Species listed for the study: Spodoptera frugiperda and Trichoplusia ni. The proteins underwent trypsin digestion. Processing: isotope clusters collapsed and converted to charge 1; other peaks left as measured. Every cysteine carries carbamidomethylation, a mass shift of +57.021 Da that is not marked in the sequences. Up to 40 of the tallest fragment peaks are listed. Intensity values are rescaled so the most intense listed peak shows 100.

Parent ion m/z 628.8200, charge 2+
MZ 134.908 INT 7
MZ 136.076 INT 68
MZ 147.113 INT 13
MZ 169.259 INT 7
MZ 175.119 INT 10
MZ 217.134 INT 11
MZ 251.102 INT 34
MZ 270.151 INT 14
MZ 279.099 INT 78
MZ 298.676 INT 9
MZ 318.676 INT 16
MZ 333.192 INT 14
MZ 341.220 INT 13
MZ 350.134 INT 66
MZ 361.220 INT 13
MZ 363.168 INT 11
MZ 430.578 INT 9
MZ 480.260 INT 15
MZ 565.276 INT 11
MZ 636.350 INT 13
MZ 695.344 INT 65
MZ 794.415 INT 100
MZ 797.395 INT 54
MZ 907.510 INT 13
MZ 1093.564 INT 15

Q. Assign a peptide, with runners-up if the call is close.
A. YDALVSQFWK, 99%

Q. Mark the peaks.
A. 136.076 Imm-Y, 147.113 y(1), 251.102 a(2), 279.099 b(2), 333.192 y(2), 350.134 b(3), 363.168 internal SQF, 480.260 y(3), 695.344 y(5), 794.415 y(6), 907.510 y(7), 1093.564 y(9)

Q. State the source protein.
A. non-specific serine/threonine protein kinase (LOC113504773, A0A7E5WQI7, Trichoplusia ni), residues 1253 to 1262.